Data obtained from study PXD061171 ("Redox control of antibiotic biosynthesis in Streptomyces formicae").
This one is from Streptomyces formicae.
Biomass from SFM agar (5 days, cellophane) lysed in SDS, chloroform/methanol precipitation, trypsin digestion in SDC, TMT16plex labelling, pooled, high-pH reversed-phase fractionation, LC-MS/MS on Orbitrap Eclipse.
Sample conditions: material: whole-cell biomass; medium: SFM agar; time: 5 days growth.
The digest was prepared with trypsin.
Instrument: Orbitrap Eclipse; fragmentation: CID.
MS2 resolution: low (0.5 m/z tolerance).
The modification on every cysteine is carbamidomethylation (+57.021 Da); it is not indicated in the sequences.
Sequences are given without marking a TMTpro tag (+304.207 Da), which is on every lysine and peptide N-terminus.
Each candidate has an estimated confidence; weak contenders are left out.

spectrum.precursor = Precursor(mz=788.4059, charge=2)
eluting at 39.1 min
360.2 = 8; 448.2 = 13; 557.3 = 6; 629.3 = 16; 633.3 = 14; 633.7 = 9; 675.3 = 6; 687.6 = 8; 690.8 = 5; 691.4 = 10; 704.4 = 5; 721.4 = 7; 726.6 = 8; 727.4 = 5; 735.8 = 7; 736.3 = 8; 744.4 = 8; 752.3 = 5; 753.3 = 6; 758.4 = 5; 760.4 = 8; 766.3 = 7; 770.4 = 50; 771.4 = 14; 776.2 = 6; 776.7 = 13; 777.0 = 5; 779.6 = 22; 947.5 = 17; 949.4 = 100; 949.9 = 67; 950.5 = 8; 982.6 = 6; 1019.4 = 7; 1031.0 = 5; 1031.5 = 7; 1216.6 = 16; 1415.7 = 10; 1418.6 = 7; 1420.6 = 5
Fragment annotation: 360.2 y3, 629.3 y6, 758.4 y7, 704.4 b4, 947.5 b6, 1216.6 b9, 687.6 b4-NH3, 779.6 parent-H2O++
Suggested sequence: TNAINEPGDQGR
Assignment confidence: probable
Could also be: none found
Error: -0.1 ppm
Explained intensity: 18%
Cleavages seen: 4 of 11
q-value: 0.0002
From protein: histidine kinase (KY5_5722c, A0A291QG21)
Position in protein: 871-882
Measured neutral mass: 1574.797 Da